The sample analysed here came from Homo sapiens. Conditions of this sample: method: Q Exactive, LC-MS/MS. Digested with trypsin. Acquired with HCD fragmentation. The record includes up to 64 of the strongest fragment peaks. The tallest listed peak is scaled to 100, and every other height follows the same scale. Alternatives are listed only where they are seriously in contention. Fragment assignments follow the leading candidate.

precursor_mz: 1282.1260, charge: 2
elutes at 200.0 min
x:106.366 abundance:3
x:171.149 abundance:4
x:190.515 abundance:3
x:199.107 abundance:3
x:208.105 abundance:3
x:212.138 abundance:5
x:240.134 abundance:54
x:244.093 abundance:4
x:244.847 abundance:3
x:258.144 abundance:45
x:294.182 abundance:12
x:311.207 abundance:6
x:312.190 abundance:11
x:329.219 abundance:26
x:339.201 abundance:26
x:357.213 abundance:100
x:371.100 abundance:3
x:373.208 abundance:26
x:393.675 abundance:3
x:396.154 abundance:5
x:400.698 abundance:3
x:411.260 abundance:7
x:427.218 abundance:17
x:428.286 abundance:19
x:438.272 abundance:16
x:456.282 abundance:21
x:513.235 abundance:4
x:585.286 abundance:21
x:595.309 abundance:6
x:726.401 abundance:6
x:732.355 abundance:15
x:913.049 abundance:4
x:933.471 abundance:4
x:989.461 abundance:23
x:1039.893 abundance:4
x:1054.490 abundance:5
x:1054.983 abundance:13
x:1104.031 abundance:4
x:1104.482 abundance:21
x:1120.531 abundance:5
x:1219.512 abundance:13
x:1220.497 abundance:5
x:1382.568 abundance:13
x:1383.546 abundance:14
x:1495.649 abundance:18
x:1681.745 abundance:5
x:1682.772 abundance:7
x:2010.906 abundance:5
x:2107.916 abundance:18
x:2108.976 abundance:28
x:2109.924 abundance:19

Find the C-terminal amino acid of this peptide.
It is lysine (K).

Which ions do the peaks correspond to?
373.208 (y3+ +PEK); 585.286 (y5+ +PD); 732.355 (y6+ +F); 989.461 (y8+ +QE); 1104.482 (y9+ +N(deam)); 1219.512 (y10+ +D); 1382.568 (y11+ +Y); 1495.649 (y12+ +L); 1681.745 (y14+ +SV); 2010.906 (y17+ +TLD); 1054.490 (y18++ +P); 1104.031 (y19++ +V); 258.144 (b3+ +GTV); 357.213 (b4+ +V); 456.282 (b5+ +V); 240.134 (b3-H2O+); 339.201 (b4-H2O+); 438.272 (b5-H2O+); 329.219 (a4+); 428.286 (a5+); 199.107 (int PT); 244.093 (int N(deam)Q); 294.182 (int PTL-H2O); 312.190 (int PTL); 411.260 (int VPTL); 427.218 (int PTLD)

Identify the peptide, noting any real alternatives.
GTVVVPTLDSVLYDN(deam)QEFPDPEK - fairly confident